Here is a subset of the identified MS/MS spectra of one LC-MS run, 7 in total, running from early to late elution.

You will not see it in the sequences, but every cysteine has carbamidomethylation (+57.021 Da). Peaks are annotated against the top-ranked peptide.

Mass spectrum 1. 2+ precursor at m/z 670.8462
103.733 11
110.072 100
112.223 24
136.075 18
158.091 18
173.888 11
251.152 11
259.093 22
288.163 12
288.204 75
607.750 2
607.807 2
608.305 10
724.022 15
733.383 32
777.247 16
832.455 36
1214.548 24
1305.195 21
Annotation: 110.07 -> immonium H, 158.09 -> y1-NH3, 251.15 -> internal IH, 259.09 -> b2, 288.20 -> y2, 608.31 -> b5, 733.38 -> y6, 832.46 -> y7
Potential peptides:
  EEIHVSKDDIR: very likely, 90%
Modified residues: none
Cleavages seen: 4 of 10
Protein: Electron transfer flavoprotein subunit alpha (TPE_1253, S5ZZM0)
Order not shown by the fragments: I3-H4, S6-D9, I10-R11

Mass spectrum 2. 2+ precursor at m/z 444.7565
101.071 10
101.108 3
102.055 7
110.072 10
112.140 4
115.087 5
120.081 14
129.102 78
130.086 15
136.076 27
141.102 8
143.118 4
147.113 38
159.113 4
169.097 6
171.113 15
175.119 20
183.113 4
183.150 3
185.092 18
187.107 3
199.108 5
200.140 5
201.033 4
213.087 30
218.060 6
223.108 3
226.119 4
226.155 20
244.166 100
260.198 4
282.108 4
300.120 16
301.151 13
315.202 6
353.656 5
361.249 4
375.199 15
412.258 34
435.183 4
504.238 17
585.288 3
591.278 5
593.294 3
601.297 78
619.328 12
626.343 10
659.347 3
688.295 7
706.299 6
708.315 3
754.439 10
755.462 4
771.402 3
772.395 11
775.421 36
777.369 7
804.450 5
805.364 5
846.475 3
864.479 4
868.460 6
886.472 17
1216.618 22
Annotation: 101.11 -> immonium K, 102.06 -> immonium E, 129.10 -> y1-H2O, 130.09 -> y1-NH3, 143.12 -> a2, 147.11 -> y1, 171.11 -> b2, 260.20 -> y2, 361.25 -> y3, 619.33 -> y5, 775.42 -> y7
Potential peptides:
  LGVEETLK: very likely, 90%
Modified residues: none
Cleavages seen: 6 of 7
Protein: NifU family protein (TPE_1102, S5ZZD1)
Order not shown by the fragments: none

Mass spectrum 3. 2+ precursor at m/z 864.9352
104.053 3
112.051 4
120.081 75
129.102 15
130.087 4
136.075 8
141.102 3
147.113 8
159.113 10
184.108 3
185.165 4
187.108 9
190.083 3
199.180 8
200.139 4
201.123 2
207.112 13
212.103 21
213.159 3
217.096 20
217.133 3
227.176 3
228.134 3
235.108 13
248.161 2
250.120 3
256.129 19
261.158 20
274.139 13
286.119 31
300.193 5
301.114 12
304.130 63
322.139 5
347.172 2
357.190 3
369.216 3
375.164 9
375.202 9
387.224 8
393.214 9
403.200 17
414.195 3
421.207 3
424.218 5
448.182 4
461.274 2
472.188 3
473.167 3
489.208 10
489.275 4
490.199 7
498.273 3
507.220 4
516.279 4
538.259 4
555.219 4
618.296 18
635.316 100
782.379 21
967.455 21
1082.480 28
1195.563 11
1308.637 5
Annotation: 120.08 -> immonium F, 129.10 -> y1-H2O, 130.09 -> y1-NH3, 136.08 -> immonium Y, 147.11 -> y1, 159.11 -> internal SV-CO, 184.11 -> internal PN-CO, 185.17 -> internal VL-CO, 187.11 -> internal SV, 199.18 -> internal LI-CO, 207.11 -> a2, 212.10 -> internal PN, 213.16 -> internal VL, 217.10 -> b2-H2O, 227.18 -> internal LI, 235.11 -> b2, 256.13 -> internal SSV-H2O, 261.16 -> y2, 274.14 -> internal SSV, 300.19 -> internal SVL, 301.11 -> internal DGQ, 304.13 -> b3-H2O, 322.14 -> b3, 375.16 -> internal PNY, 387.22 -> internal SSVL, 393.21 -> a4, 403.20 -> b4-H2O, 414.20 -> internal IDGQ, 421.21 -> b4, 424.22 -> y3, 448.18 -> internal DGQF, 489.21 -> internal PNYN, 516.28 -> b5-H2O, 538.26 -> y4, 618.30 -> y5-NH3, 635.32 -> y5, 782.38 -> y6, 967.46 -> y8, 1082.48 -> y9, 1195.56 -> y10, 1308.64 -> y11
Potential peptides:
  FSSVLIDGQFPNYNK: near certain, 99%
Modified residues: none
Cleavages seen: 12 of 14
Protein: Beta sliding clamp (dnaN, S5ZL25)
Order not shown by the fragments: F1-S2, G8-Q9

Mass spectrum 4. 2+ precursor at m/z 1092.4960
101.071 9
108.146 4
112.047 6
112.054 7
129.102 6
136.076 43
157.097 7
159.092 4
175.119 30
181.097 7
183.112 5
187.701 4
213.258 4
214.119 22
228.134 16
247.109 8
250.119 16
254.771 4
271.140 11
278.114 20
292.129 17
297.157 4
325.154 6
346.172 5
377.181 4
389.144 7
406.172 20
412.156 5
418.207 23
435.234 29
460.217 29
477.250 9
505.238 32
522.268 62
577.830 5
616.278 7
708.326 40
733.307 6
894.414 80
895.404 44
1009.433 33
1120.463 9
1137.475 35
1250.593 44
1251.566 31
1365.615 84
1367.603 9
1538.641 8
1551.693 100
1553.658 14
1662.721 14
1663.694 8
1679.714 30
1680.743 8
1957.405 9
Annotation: 101.07 -> a2, 129.10 -> internal GV-CO, 136.08 -> immonium Y, 157.10 -> internal GV, 159.09 -> immonium W, 175.12 -> y1, 214.12 -> internal VN, 228.13 -> b3, 250.12 -> internal NY-CO, 271.14 -> internal GVN, 278.11 -> internal NY, 292.13 -> internal YQ, 325.15 -> b4-NH3, 377.18 -> internal VNY, 406.17 -> internal NYQ, 418.21 -> y3-NH3, 435.23 -> y3, 505.24 -> b5, 522.27 -> y4, 616.28 -> b6-NH3, 708.33 -> y6, 894.41 -> y7, 1009.43 -> y8, 1120.46 -> y9-NH3, 1137.48 -> y9, 1250.59 -> y10, 1365.62 -> y11, 1551.69 -> y12, 1662.72 -> b14, 1679.71 -> y13
Potential peptides:
  AGVNYQWDIQDWGESPYR: near certain, 99%
Modified residues: none
Cleavages seen: 12 of 17
Protein: Dentilisin component prcA like protein (prcA, S5ZVT0)
Order not shown by the fragments: A1-V3, N4-Y5, G13-E14, P16-Y17

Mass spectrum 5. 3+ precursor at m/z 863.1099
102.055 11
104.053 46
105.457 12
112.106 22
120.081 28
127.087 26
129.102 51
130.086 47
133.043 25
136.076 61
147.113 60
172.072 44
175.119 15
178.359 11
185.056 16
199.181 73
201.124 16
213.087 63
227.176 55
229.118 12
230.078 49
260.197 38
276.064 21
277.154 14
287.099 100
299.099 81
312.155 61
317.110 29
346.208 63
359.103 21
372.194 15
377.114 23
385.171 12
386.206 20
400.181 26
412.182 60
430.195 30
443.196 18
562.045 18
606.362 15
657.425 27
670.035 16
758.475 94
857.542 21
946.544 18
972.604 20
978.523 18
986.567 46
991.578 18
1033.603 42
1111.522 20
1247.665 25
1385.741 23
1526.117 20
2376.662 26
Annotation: 104.05 -> immonium M, 129.10 -> y1-H2O, 130.09 -> y1-NH3, 133.04 -> immonium C(cam), 147.11 -> y1, 172.07 -> b2, 260.20 -> y2, 287.10 -> b3, 312.16 -> internal PDV, 359.10 -> internal CDT-H2O, 377.11 -> internal CDT, 386.21 -> internal LTGN, 400.18 -> b4, 443.20 -> internal PDVM, 657.43 -> y6, 758.48 -> y7, 972.60 -> y9, 1247.67 -> y11
Potential peptides:
  GNDLLQGTPDVMVCDTLTGNLLIK: very likely, 90%
Modified residues: only the fixed ones
Cleavages seen: 9 of 23
Protein: Glycine reductase complex protein GrdD (grdD, S5ZS10)
Order not shown by the fragments: G1-N2, L5-V13, C14-D15, T16-L17, G19-L22

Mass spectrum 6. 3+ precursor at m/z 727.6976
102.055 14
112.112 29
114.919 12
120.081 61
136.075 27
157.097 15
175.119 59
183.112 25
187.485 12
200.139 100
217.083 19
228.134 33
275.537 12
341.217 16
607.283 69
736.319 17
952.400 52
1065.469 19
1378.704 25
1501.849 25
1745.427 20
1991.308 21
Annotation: 102.06 -> immonium E, 120.08 -> immonium F, 136.08 -> immonium Y, 157.10 -> internal GV, 175.12 -> y1, 200.14 -> a2, 217.08 -> internal SE, 228.13 -> b2, 341.22 -> b3, 607.28 -> y5, 736.32 -> y6, 952.40 -> y8
Potential peptides:
  NILTEFGVEIISEEPYGDR: very likely, 90%
Modified residues: none
Cleavages seen: 6 of 18
Protein: Small ribosomal subunit protein bS6 (rpsF, S5ZMW9)
Order not shown by the fragments: N1-I2, T4-I11, S12-E13, P15-D18

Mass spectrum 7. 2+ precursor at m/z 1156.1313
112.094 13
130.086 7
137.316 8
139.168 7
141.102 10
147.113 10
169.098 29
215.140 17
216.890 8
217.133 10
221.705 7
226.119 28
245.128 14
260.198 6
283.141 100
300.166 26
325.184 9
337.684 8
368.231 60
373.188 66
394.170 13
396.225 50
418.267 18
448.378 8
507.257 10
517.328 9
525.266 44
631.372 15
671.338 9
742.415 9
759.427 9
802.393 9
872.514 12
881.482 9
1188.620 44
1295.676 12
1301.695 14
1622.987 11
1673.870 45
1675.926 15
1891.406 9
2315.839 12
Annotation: 130.09 -> y1-NH3, 147.11 -> y1, 215.14 -> a2, 226.12 -> internal PAG, 260.20 -> y2, 325.18 -> internal GGLP, 373.19 -> internal CVI, 418.27 -> y4, 507.26 -> b6-H2O, 517.33 -> y5, 525.27 -> b6, 631.37 -> y6, 742.42 -> y7-NH3, 759.43 -> y7, 872.51 -> y8, 1188.62 -> y11, 1301.70 -> y12, 1673.87 -> y15
Potential peptides:
  EIPAGGLPFQIGCVIQNVGTLK: very likely, 90%
Modified residues: only the fixed ones
Cleavages seen: 11 of 21
Protein: Ion-translocating oxidoreductase complex subunit C (nqrA, S6A3L1)
Order not shown by the fragments: E1-G6, P8-Q10, G12-V14, G19-T20

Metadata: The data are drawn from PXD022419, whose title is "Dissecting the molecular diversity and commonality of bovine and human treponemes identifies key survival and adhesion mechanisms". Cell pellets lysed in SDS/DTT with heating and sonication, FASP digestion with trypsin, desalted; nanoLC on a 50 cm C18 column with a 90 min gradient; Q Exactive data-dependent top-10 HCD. Sample conditions: organism: Treponema pedis; material: cell pellet. The enzyme used for digestion was trypsin. Instrument of acquisition: Q Exactive.